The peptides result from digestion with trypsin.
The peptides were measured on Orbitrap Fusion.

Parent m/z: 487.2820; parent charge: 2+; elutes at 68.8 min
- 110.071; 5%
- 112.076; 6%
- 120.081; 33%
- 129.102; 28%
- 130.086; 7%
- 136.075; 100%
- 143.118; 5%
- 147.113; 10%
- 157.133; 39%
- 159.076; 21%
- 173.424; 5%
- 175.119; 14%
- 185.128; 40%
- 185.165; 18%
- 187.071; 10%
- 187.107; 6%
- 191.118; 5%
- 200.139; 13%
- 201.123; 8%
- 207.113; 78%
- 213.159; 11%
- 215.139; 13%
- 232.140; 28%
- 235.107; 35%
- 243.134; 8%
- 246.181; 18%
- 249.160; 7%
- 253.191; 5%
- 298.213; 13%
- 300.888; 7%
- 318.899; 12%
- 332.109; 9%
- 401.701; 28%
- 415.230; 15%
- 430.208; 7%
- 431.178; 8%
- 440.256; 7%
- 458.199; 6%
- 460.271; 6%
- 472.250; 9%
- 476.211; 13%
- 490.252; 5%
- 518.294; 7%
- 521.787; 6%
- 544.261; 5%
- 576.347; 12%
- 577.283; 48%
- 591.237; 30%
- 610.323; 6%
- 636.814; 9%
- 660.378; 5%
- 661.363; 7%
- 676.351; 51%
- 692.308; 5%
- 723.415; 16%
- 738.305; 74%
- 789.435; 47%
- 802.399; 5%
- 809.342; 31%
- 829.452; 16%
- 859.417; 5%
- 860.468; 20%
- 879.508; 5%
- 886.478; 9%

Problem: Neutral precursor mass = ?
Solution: From (m/z − 1.00728) × 2 we get 972.549 Da.

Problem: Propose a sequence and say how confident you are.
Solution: LAIVSEDVK
Reliability: 99%
Not ruled out: none

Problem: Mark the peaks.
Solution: y1-H2O (129.102) | y1-NH3 (130.086) | y1 (147.113) | a2 (157.133) | b2 (185.128) | y2 (246.181) | b3 (298.213) | int SED (332.109) | int VSED (431.178) | y4 (490.252) | y5 (577.283) | y6 (676.351) | y7 (789.435) | y8 (860.468)